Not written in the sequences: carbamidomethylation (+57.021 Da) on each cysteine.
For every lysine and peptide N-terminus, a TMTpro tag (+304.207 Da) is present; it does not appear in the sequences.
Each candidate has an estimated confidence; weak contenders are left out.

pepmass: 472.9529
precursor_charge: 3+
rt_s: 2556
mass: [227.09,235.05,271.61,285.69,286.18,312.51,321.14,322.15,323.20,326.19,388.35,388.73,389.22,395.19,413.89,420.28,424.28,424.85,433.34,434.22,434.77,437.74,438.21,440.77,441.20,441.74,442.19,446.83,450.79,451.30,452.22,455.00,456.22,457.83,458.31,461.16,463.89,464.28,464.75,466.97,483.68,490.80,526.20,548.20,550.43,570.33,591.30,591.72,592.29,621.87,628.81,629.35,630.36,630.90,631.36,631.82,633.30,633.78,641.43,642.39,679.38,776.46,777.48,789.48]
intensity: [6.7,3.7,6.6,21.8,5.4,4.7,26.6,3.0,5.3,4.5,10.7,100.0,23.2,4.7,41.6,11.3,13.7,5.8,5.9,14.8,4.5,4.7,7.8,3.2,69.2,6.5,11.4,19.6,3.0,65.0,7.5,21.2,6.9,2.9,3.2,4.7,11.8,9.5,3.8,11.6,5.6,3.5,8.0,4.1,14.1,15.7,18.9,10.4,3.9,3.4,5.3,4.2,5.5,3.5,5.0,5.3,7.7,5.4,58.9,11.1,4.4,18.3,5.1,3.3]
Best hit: AGHAPEVK (0.99)
Modifications: only the fixed ones
Formula: C51[13C]14H107N13[15N]4O17
Calculated mass: 1415.8382 Da
Intensity explained: 47%
Backbone bonds with an ion: 5 of 7
Source protein: UDP-glucose 4-epimerase (KY5_0697c, A0A291Q2J6)
Residues: 195-202
Precursor neutral mass: 1415.837 Da
Specificity: one end was not made by the enzyme
Matched peaks:
y1 451.30
y2 550.43
y3 679.38
y4 776.46
y4^2 388.73
y5^2 424.28
b3 570.33
b3^2 285.69
b4 641.43
b4^2 321.14
b6^2 or y1-NH3 434.22
precursor-H2O^3 466.97
y1 13C 452.22
b4 13C 642.39
y4 13C 777.48

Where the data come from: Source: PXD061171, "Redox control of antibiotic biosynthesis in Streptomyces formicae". Organism: Streptomyces formicae. Experimental condition: material: whole-cell biomass; medium: SFM agar; time: 5 days growth. Enzyme used for proteolysis: trypsin. Acquisition details: instrument Orbitrap Eclipse, fragmentation CID. Low-resolution MS/MS; allow 0.5 m/z on fragment masses.